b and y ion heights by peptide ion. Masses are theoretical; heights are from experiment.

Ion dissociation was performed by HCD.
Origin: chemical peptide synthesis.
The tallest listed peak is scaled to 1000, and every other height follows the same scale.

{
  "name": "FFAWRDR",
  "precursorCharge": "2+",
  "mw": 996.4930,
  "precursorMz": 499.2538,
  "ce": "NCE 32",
  "ms2": [[175.119, 1000, "y1"], [290.146, 136, "y2"], [295.144, 494, "b2"], [316.667, 86, "y4(2+)"], [352.185, 271, "y5(2+)"], [366.181, 123, "b3"], [412.198, 25, "b6(2+)"], [425.720, 457, "y6(2+)"], [446.247, 25, "y3"], [552.261, 12, "b4"], [632.326, 62, "y4"], [703.363, 222, "y5"], [708.362, 62, "b5"], [823.389, 679, "b6"], [850.432, 74, "y6"]]
}

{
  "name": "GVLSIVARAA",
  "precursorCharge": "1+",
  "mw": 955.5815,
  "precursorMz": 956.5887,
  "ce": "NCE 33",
  "ms2": [[157.097, 78, "b2"], [270.181, 355, "b3"], [317.193, 178, "y3"], [357.213, 811, "b4"], [388.230, 189, "y4"], [470.297, 300, "b5"], [487.299, 189, "y5"], [569.366, 189, "b6"], [600.383, 122, "y6"], [640.403, 89, "b7"], [687.415, 122, "y7"], [796.504, 1000, "b8"], [867.541, 378, "b9"]]
}

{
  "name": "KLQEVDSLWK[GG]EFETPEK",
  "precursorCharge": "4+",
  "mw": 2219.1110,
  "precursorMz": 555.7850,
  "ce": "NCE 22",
  "ms2": [[147.113, 80, "y1"], [237.632, 30, "y4(2+)"], [242.186, 30, "b2"], [299.682, 30, "b5(2+)"], [302.153, 30, "y5(2+)"], [357.195, 50, "b6(2+)"], [370.245, 60, "b3"], [373.208, 240, "y3"], [375.687, 70, "y6(2+)"], [400.711, 40, "b7(2+)"], [436.547, 30, "y9(3+)"], [457.253, 120, "b8(2+)"], [474.256, 280, "y4"], [499.287, 400, "b4"], [550.293, 150, "b9(2+)"], [561.277, 250, "y8(2+)"], [598.356, 130, "b5"], [603.298, 250, "y5"], [654.317, 1000, "y9(2+)"], [671.362, 60, "b10(2+)"], [710.859, 170, "y10(2+)"], [713.383, 280, "b6"], [735.883, 160, "b11(2+)"], [750.367, 220, "y6"], [754.375, 200, "y11(2+)"], [800.415, 390, "b7"], [809.417, 70, "b12(2+)"], [811.888, 340, "y12(2+)"], [879.409, 70, "y7"], [913.499, 200, "b8"], [1099.578, 50, "b9"]]
}

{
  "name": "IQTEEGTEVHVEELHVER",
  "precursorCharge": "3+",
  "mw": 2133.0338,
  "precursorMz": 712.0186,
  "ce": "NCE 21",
  "ms2": [[175.119, 20, "y1"], [242.150, 320, "b2"], [343.198, 40, "b3"], [472.240, 20, "b4"], [574.296, 20, "y9(2+)"], [601.283, 20, "b5"], [623.831, 20, "y10(2+)"], [658.304, 10, "b6"], [688.352, 10, "y11(2+)"], [738.876, 20, "y12(2+)"], [767.386, 100, "y13(2+)"], [831.908, 100, "y14(2+)"], [896.429, 130, "y15(2+)"], [911.458, 20, "y7"], [946.953, 1000, "y16(2+)"], [1010.982, 30, "y17(2+)"]]
}

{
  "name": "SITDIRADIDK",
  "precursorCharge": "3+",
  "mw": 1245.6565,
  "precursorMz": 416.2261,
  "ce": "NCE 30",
  "ms2": [[147.113, 380, "y1"], [201.123, 210, "b2"], [262.140, 260, "y2"], [302.171, 10, "b3"], [375.224, 180, "y3"], [379.214, 20, "b7(2+)"], [415.740, 1000, "y7(2+)"], [473.254, 90, "y8(2+)"], [523.777, 990, "y9(2+)"], [550.783, 10, "b10(2+)"], [561.288, 20, "y5"], [580.320, 40, "y10(2+)"], [686.383, 10, "b6"], [717.389, 20, "y6"], [830.473, 30, "y7"], [945.500, 10, "y8"]]
}

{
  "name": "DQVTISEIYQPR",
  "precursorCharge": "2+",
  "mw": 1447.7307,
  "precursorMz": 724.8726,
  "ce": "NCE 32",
  "ms2": [[175.119, 60, "y1"], [244.093, 1000, "b2"], [272.172, 250, "y2"], [343.161, 190, "b3"], [400.230, 100, "y3"], [444.209, 130, "b4"], [557.293, 20, "b5"], [563.294, 170, "y4"], [676.378, 160, "y5"], [805.420, 140, "y6"], [892.452, 700, "y7"], [1005.536, 270, "y8"], [1106.584, 520, "y9"], [1205.652, 170, "y10"]]
}

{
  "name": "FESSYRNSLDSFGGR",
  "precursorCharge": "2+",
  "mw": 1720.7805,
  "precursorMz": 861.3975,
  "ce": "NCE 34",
  "ms2": [[175.119, 118, "y1"], [277.118, 177, "b2"], [436.230, 59, "y4"], [523.262, 1000, "y5"], [638.289, 118, "y6"], [723.342, 529, "y13(2+)"], [770.347, 59, "b6"], [838.405, 118, "y8"], [952.448, 177, "y9"], [1199.533, 588, "b10"]]
}

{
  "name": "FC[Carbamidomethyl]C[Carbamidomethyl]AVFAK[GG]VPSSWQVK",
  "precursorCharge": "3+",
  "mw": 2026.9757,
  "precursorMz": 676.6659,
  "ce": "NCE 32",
  "ms2": [[147.113, 50, "y1"], [246.181, 40, "y2"], [308.106, 160, "b2"], [374.240, 50, "y3"], [416.222, 160, "y7(2+)"], [468.137, 70, "b3"], [539.174, 110, "b4"], [560.319, 190, "y4"], [586.825, 10, "y9(2+)"], [622.343, 10, "y10(2+)"], [638.242, 120, "b5"], [647.351, 80, "y5"], [734.383, 130, "y6"], [785.311, 40, "b6"], [831.436, 1000, "y7"], [856.348, 50, "b7"], [930.504, 140, "y8"], [1098.486, 30, "b8"], [1172.642, 20, "y9"], [1243.679, 10, "y10"], [1390.748, 20, "y11"]]
}

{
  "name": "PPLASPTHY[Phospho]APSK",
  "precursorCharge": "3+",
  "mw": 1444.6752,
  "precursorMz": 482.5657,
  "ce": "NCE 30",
  "ms2": [[147.113, 270, "y1"], [195.113, 30, "b2"], [234.145, 130, "y2"], [308.197, 30, "b3"], [331.198, 300, "y3"], [379.234, 70, "b4"], [391.665, 250, "y6(2+)"], [401.216, 120, "b8(2+)"], [402.235, 160, "y4"], [442.189, 30, "y7(2+)"], [466.266, 280, "b5"], [490.716, 440, "y8(2+)"], [522.731, 340, "b9(2+)"], [534.232, 310, "y9(2+)"], [558.250, 430, "b10(2+)"], [569.750, 530, "y10(2+)"], [626.292, 600, "y11(2+)"], [645.264, 440, "y5"], [664.366, 140, "b7"], [674.818, 1000, "y12(2+)"], [782.323, 280, "y6"], [801.425, 30, "b8"], [883.371, 120, "y7"], [980.424, 330, "y8"], [1067.456, 180, "y9"], [1115.492, 30, "b10"], [1138.493, 210, "y10"]]
}

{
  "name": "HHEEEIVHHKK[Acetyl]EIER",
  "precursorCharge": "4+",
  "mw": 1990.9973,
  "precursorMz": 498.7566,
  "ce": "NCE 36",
  "ms2": [[138.066, 40, "b2(2+)"], [175.119, 310, "y1"], [202.587, 40, "b3(2+)"], [267.109, 300, "b4(2+)"], [275.125, 750, "b2"], [304.162, 80, "y2"], [331.630, 220, "b5(2+)"], [358.701, 40, "y5(2+)"], [373.540, 70, "y8(3+)"], [404.168, 60, "b3"], [406.563, 50, "y9(3+)"], [417.246, 270, "y3"], [422.748, 220, "y6(2+)"], [491.277, 1000, "y7(2+)"], [506.236, 50, "b8(2+)"], [533.210, 200, "b4"], [546.288, 270, "y4"], [559.807, 890, "y8(2+)"], [609.341, 390, "y9(2+)"], [618.987, 190, "y14(3+)"], [662.253, 610, "b5"], [665.883, 180, "y10(2+)"], [716.394, 580, "y5"], [730.404, 130, "y11(2+)"], [775.337, 230, "b6"], [794.926, 50, "y12(2+)"], [844.489, 580, "y6"], [859.447, 60, "y13(2+)"], [874.405, 180, "b7"], [981.548, 420, "y7"], [1118.607, 60, "y8"]]
}